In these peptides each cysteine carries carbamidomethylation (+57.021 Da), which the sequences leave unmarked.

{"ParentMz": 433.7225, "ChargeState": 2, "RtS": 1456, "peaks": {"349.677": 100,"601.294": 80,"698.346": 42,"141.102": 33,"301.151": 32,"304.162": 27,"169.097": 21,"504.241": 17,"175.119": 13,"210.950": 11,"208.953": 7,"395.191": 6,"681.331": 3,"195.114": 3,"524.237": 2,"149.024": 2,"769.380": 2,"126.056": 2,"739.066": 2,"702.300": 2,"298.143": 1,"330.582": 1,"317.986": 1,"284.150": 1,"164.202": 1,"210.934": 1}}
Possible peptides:
1. PAPPAEER [99%]
Mods: none; Molecular formula: C37H59N11O13; Intensity explained: 91%; Source protein: Deoxyhypusine hydroxylase (DOHH, Q9BU89); Position in protein: 149-156; Neutral mass: 865.430 Da
Annotated peaks:
175.119 → y1
304.162 → y2
504.241 → y4
601.294 → y5
301.151 → y5^2+
698.346 → y6
349.677 → y6^2+
769.380 → y7
169.097 → b2
141.102 → a2
195.114 → int(PP)
395.191 → int(PPAE)
524.237 → int(PPAEE)

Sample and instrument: Sample organism: Homo sapiens. Fragmentation was carried out by HCD.